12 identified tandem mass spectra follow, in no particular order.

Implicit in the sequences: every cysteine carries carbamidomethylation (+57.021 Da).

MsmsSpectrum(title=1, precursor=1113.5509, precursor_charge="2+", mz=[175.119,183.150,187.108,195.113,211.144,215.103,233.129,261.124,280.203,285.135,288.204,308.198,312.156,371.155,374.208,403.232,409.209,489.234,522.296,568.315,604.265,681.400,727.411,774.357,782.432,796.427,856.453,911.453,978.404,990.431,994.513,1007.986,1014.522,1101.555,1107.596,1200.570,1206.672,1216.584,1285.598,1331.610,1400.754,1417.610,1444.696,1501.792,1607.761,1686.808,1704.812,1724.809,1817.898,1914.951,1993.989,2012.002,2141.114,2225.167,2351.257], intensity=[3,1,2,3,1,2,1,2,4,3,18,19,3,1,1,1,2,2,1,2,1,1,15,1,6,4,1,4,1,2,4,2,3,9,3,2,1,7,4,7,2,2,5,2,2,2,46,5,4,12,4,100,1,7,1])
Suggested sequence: DVPPLPYLDDSGTEPGGIDLR, probability 99%
Calculated mass: 2225.0852 Da | Share of listed intensity explained: 82%
Fragment matches: y1 175.12, y2 288.20, y3 403.23, y7 727.41, y8 856.45, y10 1014.52, y11 1101.56, y12 1216.58, y13 1331.61, y14 1444.70, y15 1607.76, y16 1704.81, y17 1817.90, y18 1914.95, y19 2012.00, b2 215.10, b3 312.16, b4 409.21, b5 522.30, y16-H2O 1686.81, y19-H2O 1993.99, a2 187.11, PL-CO internal 183.15, PP internal 195.11, PL internal 211.14, PY-CO internal 233.13, PY internal 261.12, PPL internal 308.20, LPY internal 374.21, PYLD internal 489.23, PPLPY internal 568.32, PYLDD internal 604.27, PPLPYL internal 681.40

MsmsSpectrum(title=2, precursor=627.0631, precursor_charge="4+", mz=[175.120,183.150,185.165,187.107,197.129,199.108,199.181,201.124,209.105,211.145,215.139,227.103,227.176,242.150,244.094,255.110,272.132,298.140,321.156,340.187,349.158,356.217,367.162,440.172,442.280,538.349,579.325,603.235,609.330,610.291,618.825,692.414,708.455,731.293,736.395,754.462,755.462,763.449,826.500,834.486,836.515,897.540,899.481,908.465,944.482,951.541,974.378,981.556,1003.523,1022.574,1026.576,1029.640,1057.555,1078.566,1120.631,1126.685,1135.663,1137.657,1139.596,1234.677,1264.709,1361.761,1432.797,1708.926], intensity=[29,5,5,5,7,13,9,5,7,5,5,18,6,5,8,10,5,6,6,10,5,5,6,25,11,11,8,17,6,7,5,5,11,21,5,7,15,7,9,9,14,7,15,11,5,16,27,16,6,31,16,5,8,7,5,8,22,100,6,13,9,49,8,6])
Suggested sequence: HAACYQQDVAPELADQGIHLIR, probability 99%
Calculated mass: 2504.2230 Da | Share of listed intensity explained: 40%
Fragment matches: y1 175.12, y4 538.35, y6 708.46, y7 836.52, y8 951.54, y9 1022.57, y10 1135.66, y11 1264.71, y12 1361.76, y13 1432.80, b2 209.11, b4 440.17, b5 603.24, b6 731.29, b8 974.38, APE internal 298.14, PEL internal 340.19

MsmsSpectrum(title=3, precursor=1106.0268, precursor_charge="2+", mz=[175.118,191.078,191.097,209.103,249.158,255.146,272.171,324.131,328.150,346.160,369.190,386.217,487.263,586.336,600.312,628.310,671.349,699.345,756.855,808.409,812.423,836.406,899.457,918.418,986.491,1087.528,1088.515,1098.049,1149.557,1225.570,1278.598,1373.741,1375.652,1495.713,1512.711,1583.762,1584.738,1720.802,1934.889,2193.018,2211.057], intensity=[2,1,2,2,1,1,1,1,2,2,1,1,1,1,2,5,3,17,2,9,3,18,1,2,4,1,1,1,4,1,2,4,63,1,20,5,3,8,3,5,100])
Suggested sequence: LYVDHAHPEYSSPEVTNPR, probability 99%
Calculated mass: 2210.0392 Da | Share of listed intensity explained: 93%
Fragment matches: y1 175.12, y2 272.17, y3 386.22, y4 487.26, y5 586.34, y7 812.42, y8 899.46, y9 986.49, y10 1149.56, y11 1278.60, y12 1375.65, y13 1512.71, y13 2+ 756.86, y14 1583.76, y15 1720.80, y16 2+ 918.42, y17 1934.89, b5 628.31, b6 699.35, b7 836.41, b10 1225.57, y2-NH3 255.15, y3-NH3 369.19, a2 249.16, a5 600.31, a6 671.35, a7 808.41, precursor 2211.06, HA internal 209.10, DHA internal 324.13, HAH internal 346.16

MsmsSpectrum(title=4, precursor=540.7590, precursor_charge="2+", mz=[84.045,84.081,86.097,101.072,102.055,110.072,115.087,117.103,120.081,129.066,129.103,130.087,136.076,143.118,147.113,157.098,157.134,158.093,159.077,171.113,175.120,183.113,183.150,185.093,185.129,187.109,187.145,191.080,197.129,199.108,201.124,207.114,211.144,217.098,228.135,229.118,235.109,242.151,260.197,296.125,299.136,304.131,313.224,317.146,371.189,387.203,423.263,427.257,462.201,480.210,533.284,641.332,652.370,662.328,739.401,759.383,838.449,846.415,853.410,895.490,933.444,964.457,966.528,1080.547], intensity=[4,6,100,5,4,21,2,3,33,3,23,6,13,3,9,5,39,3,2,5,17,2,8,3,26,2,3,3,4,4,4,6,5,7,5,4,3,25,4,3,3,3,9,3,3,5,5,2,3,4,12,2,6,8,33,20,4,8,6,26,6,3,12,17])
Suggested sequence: FSSPEWTAR, probability 99%
Calculated mass: 1079.5036 Da | Share of listed intensity explained: 22%
Fragment matches: y1 175.12, y4 533.28, y5 662.33, y6 759.38, y7 846.42, y8 933.44, b2 235.11, y1-NH3 158.09, y6-H2O 2+ 371.19, b2-H2O 217.10, b3-H2O 304.13, a2 207.11, imm. E-H2O 84.05, imm. E 102.06, imm. F 120.08

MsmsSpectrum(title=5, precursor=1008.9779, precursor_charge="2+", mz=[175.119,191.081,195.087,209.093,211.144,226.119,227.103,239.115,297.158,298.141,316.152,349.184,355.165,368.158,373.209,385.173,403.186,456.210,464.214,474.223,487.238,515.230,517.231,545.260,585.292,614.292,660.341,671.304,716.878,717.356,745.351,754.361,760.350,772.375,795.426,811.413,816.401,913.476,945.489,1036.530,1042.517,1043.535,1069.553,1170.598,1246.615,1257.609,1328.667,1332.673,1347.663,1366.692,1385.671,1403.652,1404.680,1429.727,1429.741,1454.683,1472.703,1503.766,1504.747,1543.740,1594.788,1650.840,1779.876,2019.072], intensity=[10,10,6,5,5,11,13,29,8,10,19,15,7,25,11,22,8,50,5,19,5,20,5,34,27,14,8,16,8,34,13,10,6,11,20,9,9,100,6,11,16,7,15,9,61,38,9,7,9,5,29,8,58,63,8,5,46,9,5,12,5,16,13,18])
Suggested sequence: [Acetyl]-TTASAASGASQEPVGPVDSSR, probability 99%
Calculated mass: 2015.9396 Da | Share of listed intensity explained: 48%
Fragment matches: y1 175.12, y3 349.18, y4 464.21, y6 660.34, y7 717.36, y9 913.48, y10 1042.52, y12 1257.61, y14 1385.67, y15 1472.70, y16 1543.74, y16 2+ 772.38, b3 316.15, b4 403.19, b5 474.22, b6 545.26, b9 760.35, b16 1454.68, b2-H2O 227.10, b3-H2O 298.14, b4-H2O 385.17, b5-H2O 456.21, b8-H2O 671.30, QEP internal 355.17

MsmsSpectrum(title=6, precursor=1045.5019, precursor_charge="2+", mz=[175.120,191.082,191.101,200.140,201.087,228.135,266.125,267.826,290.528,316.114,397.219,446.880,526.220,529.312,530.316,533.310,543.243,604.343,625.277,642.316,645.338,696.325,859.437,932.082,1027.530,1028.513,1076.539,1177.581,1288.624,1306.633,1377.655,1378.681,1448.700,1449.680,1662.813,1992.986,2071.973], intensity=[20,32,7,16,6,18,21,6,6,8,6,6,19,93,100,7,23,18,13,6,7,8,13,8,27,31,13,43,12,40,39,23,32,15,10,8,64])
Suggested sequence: QVAEDVAAETGTAQDAGGSGKK, probability 90%
Calculated mass: 2088.9924 Da | Share of listed intensity explained: 39%
Fragment matches: y6 533.31, y7 604.34, y12 1076.54, y13 1177.58, y14 1306.63, y15 1377.66, y16 1448.70, y18 1662.81, b2 228.14, b5 543.24, b6 642.32, y14-H2O 1288.62, b5-NH3 526.22, b6-NH3 625.28, b7-NH3 696.33, a2 200.14, AED internal 316.11

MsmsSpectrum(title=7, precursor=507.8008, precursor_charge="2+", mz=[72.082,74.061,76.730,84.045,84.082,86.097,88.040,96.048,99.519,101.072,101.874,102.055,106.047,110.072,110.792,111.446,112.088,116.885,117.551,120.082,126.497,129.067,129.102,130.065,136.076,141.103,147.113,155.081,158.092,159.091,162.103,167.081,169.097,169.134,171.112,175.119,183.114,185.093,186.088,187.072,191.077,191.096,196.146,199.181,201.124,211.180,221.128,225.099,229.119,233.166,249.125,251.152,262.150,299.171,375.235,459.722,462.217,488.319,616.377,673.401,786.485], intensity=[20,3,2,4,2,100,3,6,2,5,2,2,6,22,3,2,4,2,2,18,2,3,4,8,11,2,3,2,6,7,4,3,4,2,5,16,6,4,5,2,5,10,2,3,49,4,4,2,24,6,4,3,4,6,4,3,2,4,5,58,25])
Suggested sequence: DLIGQLLSR, probability 99%
Calculated mass: 1013.5869 Da | Share of listed intensity explained: 61%
Fragment matches: y1 175.12, y2 262.15, y3 375.24, y4 488.32, y5 616.38, y6 673.40, y7 786.49, b2 229.12, y1-NH3 158.09, a1 88.04, a2 201.12, IG internal 171.11, GQ internal 186.09, IGQ internal 299.17, imm. Q-NH3 84.05, imm. L/I 86.10, imm. Q 101.07, imm. R-NH3 112.09

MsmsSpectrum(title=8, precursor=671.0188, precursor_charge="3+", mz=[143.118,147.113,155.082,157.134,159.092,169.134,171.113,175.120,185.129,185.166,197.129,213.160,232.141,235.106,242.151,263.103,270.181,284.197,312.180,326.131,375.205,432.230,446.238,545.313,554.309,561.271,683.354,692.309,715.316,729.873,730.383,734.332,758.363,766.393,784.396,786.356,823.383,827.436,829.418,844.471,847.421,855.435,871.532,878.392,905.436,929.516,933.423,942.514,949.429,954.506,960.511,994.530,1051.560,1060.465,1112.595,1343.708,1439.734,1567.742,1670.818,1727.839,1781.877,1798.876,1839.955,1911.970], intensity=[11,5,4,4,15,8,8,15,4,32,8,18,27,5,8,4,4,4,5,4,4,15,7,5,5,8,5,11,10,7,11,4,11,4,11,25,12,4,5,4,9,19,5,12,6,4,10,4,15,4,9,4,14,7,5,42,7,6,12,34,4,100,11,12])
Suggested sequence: DFVDKEILPVATELEHR, probability 99%
Calculated mass: 2010.0422 Da | Share of listed intensity explained: 18%
Fragment matches: y1 175.12, y2 312.18, y4 554.31, y5 683.35, y6 784.40, y7 855.44, y8 954.51, y9 1051.56, b2 263.10, b6 734.33, b7 847.42, b8 960.51, y6-H2O 766.39, b7-H2O 829.42, b13-H2O 1439.73, a2 235.11

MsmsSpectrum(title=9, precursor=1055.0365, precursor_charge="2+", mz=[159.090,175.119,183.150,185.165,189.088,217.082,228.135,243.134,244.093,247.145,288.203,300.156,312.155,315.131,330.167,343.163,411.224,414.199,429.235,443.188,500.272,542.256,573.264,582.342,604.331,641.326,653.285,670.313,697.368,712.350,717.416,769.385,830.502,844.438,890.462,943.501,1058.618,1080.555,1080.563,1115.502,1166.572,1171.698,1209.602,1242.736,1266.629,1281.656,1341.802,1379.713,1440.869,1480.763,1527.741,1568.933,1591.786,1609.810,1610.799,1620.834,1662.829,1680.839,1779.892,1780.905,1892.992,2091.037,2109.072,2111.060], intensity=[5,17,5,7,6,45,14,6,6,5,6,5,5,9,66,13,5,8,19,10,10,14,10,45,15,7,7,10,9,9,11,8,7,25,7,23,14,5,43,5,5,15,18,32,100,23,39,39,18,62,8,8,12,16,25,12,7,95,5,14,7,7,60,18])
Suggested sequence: SELVAETLGEHVFDFFLR, probability 99%
Calculated mass: 2108.0579 Da | Share of listed intensity explained: 66%
Fragment matches: y1 175.12, y2 288.20, y4 582.34, y5 697.37, y6 844.44, y7 943.50, y8 1080.56, y9 1209.60, y10 1266.63, y11 1379.71, y12 1480.76, y13 1609.81, y14 1680.84, y15 2+ 890.46, y16 1892.99, b2 217.08, b3 330.17, b4 429.24, b5 500.27, b11 1166.57, b14 1527.74, y13-H2O 1591.79, y14-H2O 1662.83, b3-H2O 312.16, b4-H2O 411.22, b7-H2O 712.35, a2 189.09, precursor 2109.07, EL internal 243.13, VF internal 247.15, VAE internal 300.16

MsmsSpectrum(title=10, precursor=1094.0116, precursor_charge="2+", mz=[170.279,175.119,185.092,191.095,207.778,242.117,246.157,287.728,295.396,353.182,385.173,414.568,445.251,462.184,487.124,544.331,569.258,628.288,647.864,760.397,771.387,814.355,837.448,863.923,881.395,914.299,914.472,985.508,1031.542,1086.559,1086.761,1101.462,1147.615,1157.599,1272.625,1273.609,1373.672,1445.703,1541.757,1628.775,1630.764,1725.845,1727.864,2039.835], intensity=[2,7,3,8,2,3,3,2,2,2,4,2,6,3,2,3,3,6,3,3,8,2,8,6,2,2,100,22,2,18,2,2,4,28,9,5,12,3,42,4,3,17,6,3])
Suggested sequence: STADSPSPATDATAPGSEVAQAR, probability 99%
Calculated mass: 2186.0087 Da | Share of listed intensity explained: 80%
Fragment matches: y1 175.12, y2 246.16, y4 445.25, y5 544.33, y7 760.40, y9 914.47, y10 985.51, y11 1086.56, y12 1157.60, y13 1272.63, y14 1373.67, y16 1541.76, y16 2+ 771.39, y17 1628.78, y18 1725.85, b5 462.18, b9 814.36, b12 1101.46, b3-H2O 242.12, SP internal 185.09, PSPA internal 353.18, PATD internal 385.17, PSPATD internal 569.26

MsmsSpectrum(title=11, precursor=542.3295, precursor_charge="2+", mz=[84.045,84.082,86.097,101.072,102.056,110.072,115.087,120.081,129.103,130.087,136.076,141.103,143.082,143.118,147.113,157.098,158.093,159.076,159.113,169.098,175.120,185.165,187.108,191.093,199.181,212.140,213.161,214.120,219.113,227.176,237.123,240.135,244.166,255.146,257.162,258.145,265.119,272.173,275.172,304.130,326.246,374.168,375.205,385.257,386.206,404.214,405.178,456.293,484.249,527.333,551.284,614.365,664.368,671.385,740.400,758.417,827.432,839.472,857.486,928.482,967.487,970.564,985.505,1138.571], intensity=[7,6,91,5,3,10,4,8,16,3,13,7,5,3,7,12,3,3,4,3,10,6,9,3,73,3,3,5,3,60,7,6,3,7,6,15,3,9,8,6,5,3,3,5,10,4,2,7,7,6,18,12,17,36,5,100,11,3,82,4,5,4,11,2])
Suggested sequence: LLVSGSAALPR, probability 99%
Calculated mass: 1082.6448 Da | Share of listed intensity explained: 68%
Fragment matches: y1 175.12, y2 272.17, y3 385.26, y4 456.29, y5 527.33, y6 614.37, y7 671.39, y8 758.42, y9 857.49, y10 970.56, b2 227.18, b3 326.25, y1-NH3 158.09, y2-NH3 255.15, y8-H2O 740.40, y9-H2O 839.47, a2 199.18, AA-CO internal 115.09, AA internal 143.08, SA internal 159.08, VS-CO internal 159.11, VS-H2O internal 169.10, LV-CO internal 185.17, VS internal 187.11, LV internal 213.16, imm. L/I 86.10

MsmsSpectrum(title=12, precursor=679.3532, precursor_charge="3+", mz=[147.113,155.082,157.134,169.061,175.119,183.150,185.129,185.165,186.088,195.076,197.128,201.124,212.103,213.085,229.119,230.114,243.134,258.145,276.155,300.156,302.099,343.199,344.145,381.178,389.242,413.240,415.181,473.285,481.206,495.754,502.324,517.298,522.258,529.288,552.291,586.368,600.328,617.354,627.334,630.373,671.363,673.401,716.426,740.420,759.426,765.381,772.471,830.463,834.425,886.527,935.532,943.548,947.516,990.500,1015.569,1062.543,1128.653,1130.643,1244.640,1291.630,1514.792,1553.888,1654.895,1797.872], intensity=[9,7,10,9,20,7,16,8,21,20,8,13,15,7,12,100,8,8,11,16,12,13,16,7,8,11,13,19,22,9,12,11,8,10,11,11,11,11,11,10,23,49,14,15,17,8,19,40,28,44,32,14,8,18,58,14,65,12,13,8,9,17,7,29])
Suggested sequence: TSGYLPGPNDVYVSLAQVR, probability 90%
Calculated mass: 2035.0375 Da | Share of listed intensity explained: 15%
Fragment matches: y1 175.12, y4 473.29, y5 586.37, y6 673.40, y7 772.47, y8 935.53, y14 1514.79, b5 522.26

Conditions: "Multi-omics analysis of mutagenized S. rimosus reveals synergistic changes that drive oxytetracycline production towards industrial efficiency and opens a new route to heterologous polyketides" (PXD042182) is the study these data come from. The sample comes from Streptomyces rimosus subsp. rimosus. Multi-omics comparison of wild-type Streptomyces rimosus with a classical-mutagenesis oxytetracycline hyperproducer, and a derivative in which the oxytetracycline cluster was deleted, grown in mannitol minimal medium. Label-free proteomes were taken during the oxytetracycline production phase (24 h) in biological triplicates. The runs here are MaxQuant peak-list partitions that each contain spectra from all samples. Peptides were produced with trypsin as the protease. The instrument was Q Exactive HF. Fragment m/z values are singly charged equivalents where a charge could be assigned, and as recorded otherwise.